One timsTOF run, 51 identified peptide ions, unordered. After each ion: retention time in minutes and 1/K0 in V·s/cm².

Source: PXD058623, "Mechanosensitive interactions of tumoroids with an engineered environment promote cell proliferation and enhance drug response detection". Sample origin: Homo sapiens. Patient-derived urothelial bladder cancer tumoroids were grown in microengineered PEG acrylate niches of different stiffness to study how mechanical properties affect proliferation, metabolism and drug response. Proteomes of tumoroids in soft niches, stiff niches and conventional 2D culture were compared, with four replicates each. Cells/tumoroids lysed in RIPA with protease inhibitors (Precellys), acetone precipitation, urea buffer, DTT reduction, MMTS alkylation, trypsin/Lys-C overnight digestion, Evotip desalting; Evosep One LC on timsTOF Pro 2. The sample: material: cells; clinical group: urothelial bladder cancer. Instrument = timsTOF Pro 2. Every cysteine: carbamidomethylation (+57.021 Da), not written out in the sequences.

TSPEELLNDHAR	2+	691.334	20.1	0.941
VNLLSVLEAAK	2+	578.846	41.0	0.894
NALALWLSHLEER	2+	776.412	40.0	1.059
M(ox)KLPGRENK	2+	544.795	5.2	0.827
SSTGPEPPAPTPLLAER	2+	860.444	27.6	1.038
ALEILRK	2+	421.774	15.6	0.757
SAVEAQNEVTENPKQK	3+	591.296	8.3	0.827
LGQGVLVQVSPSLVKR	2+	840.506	29.1	1.113
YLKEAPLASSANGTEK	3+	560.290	10.9	0.793
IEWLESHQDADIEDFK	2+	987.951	31.3	1.124
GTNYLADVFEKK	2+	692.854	30.2	0.995
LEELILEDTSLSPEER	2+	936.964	34.6	1.096
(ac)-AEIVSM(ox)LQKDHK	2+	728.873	30.2	0.992
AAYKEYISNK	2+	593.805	10.6	0.875
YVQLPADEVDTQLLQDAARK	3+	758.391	32.9	0.959
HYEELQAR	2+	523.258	8.3	0.821
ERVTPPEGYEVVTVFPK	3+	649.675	31.2	0.924
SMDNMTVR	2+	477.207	12.4	0.769
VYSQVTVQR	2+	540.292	11.8	0.828
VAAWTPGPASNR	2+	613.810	17.1	0.862
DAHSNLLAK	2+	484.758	10.1	0.809
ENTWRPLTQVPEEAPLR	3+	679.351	30.0	0.924
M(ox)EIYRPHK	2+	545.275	6.8	0.808
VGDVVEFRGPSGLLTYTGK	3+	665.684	32.7	0.805
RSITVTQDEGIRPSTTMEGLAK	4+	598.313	21.6	0.871
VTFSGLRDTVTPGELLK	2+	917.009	33.0	1.125
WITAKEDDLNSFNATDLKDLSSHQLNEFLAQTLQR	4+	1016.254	41.3	0.981
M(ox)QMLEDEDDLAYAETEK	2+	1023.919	26.9	1.131
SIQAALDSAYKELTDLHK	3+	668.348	38.6	0.890
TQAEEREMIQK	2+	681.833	8.4	0.922
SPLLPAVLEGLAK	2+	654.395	41.4	0.926
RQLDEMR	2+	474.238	8.1	0.790
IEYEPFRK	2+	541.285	16.3	0.837
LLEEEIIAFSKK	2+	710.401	32.3	1.010
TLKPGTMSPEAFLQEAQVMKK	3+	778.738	33.3	1.016
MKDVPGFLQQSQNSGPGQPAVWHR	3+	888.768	27.5	0.955
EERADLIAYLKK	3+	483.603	24.5	0.759
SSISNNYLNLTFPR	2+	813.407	34.9	1.030
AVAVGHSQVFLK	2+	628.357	17.6	0.929
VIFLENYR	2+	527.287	30.3	0.845
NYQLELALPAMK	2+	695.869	36.3	0.938
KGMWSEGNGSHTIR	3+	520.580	10.9	0.810
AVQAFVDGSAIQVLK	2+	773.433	33.8	1.082
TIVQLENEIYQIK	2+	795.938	36.2	1.040
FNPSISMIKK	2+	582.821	21.0	0.872
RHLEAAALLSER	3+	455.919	18.5	0.764
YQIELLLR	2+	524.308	35.5	0.844
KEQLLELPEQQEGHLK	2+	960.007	21.7	1.120
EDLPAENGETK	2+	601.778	9.8	0.841
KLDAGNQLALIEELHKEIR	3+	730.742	32.8	0.978
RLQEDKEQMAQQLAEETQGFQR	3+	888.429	26.6	0.951